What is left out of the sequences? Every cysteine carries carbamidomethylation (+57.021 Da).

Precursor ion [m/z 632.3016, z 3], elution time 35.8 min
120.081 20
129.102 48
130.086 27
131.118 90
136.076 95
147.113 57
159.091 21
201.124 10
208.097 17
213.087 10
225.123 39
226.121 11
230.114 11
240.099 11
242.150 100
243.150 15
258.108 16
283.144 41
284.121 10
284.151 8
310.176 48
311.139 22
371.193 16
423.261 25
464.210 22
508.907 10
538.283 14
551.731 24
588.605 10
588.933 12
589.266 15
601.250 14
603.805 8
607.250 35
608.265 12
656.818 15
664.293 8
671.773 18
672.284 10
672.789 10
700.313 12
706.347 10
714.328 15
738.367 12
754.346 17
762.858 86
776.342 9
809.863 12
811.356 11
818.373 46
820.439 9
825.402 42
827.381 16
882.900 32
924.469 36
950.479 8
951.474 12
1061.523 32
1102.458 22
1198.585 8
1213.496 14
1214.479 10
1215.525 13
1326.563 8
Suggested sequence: LQEPDNHHVSAEDLYK - confident
Formula: C82H123N23O29
Mass error: -1.4 ppm
Cleavages seen: 13 of 15
Organism: Escherichia coli
Peptide ends: one end was not made by the enzyme
Identified fragments:
120.081 20 unknown
129.102 48 y1-H2O
130.086 27 y1-NH3
131.118 90 unknown
136.076 95 imm. Y
147.113 57 y1
159.091 21 unknown
201.124 10 unknown
208.097 17 unknown
213.087 10 PD internal
225.123 39 b2-NH3
226.121 11 unknown
230.114 11 QE-CO internal
240.099 11 QE-H2O internal
242.150 100 b2
243.150 15 unknown
258.108 16 QE internal
283.144 41 unknown
284.121 10 unknown
284.151 8 unknown
310.176 48 y2
311.139 22 unknown
371.193 16 b3
423.261 25 y3
464.210 22 unknown
508.907 10 y13 3+
538.283 14 y4
551.731 24 unknown
588.605 10 unknown
588.933 12 unknown
589.266 15 unknown
601.250 14 PDNHH internal
603.805 8 unknown
607.250 35 unknown
608.265 12 unknown
656.818 15 y11 2+
664.293 8 unknown
671.773 18 unknown
672.284 10 unknown
672.789 10 unknown
700.313 12 PDNHHV internal
706.347 10 unknown
714.328 15 y12 2+
738.367 12 y6
754.346 17 y13-NH3 2+
762.858 86 y13 2+
776.342 9 unknown
809.863 12 unknown
811.356 11 unknown
818.373 46 y14-H2O 2+
820.439 9 unknown
825.402 42 y7
827.381 16 y14 2+
882.900 32 y15-NH3 2+
924.469 36 y8
950.479 8 unknown
951.474 12 unknown
1061.523 32 y9
1102.458 22 unknown
1198.585 8 y10
1213.496 14 unknown
1214.479 10 unknown
1215.525 13 unknown
1326.563 8 unknown

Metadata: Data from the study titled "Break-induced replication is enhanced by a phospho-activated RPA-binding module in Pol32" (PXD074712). Organisms in this study: Escherichia coli and Saccharomyces cerevisiae. The sample: material: recombinant Trx-Pol32 RBM (aa 248-264) fusion protein expressed in E. coli; treatment: in vitro kinase reaction with TAP-tagged Cka2. Digestion was done with trypsin. Mass spectrometer: Orbitrap Exploris 480. Fragmentation method: HCD.